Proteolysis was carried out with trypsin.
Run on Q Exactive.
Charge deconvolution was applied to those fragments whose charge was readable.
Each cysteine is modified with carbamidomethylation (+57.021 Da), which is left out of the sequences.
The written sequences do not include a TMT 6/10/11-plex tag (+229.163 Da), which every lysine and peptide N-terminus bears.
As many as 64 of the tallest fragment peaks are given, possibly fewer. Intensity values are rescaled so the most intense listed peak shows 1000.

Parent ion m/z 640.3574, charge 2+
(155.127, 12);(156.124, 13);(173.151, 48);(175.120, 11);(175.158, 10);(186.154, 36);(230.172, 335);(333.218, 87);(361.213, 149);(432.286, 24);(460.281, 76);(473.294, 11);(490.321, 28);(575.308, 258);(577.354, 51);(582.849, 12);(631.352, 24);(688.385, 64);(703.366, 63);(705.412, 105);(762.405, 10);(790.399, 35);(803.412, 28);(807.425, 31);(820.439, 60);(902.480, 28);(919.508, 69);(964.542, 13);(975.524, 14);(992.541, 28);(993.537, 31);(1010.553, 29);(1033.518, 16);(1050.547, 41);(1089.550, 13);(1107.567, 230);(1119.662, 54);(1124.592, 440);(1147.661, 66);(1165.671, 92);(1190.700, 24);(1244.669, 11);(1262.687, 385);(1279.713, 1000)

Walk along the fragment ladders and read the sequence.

Precursor m/z = 640.3574, charge = 2+, neutral mass = 1278.700 Da.

In the y series, reading runs from the C-terminus and begins at water plus a proton (19.018):
y2 490.321: +471.303 = maybe K(+229.16) + N; order not shown
y3 577.354: +87.033 = S
y4 705.412: +128.058 = Q
y5 820.439: +115.027 = D
y6 919.508: +99.069 = V
Intact peptide (MH+) less the final y ion: 360.20 = M with the terminal +229.16

b series, N-terminal end first, starting from the mass of a proton (1.007):
b1 361.213: +360.206 = M with the terminal +229.16
b2 460.281: +99.068 = V
b3 575.308: +115.027 = D
b4 703.366: +128.058 = Q
b5 790.399: +87.033 = S
b6 1147.661: +357.262 = K(+229.16)
Last b ion to whole peptide (MH+, less water): 114.04 = N

Matched peptide: MVDQSKN. Calculated mass: 1278.701 Da.

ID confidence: 99%
Peak identities: y2+ at 490.32, y3+ at 577.35, y4+ at 705.41, y5+ at 820.44, y6+ at 919.51, b1+ at 361.21, b2+ at 460.28, b3+ at 575.31, b4+ at 703.37, b5+ at 790.40, b6+ at 1147.66, y2-NH3+ at 473.29, y4-NH3+ at 688.39, y5-NH3+ at 803.41, y6-NH3+ at 902.48, a1+ at 333.22, a2+ at 432.29, a5+ at 762.41, a6+ at 1119.66, prec-H2O++ at 631.35, prec+ at 1279.71, tag ion at 230.17